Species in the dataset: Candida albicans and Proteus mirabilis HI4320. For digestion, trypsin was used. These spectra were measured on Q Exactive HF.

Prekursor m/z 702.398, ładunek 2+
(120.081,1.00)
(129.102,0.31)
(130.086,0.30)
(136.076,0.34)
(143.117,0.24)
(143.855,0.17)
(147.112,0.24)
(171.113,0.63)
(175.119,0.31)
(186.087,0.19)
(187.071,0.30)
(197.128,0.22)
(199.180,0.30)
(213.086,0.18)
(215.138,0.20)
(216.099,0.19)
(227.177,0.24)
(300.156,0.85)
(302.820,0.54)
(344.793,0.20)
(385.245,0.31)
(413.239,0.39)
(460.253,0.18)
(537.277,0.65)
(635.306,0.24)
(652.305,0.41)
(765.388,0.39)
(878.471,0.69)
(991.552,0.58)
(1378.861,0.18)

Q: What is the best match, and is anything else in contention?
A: LGEIIILDQFSR, probability 0.99

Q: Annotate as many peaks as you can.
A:
120.08,immonium F
143.12,a2
171.11,b2
175.12,y1
187.07,int. GE
199.18,int. II-CO
227.18,int. II
300.16,b3
385.25,a4
413.24,b4
537.28,y4
652.31,y5
765.39,y6
878.47,y7
991.55,y8

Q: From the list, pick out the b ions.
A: b2, b3 and b4.

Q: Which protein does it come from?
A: DUF924 domain-containing protein (PMI1708, B4EZ05, Proteus mirabilis), residues 58 to 69.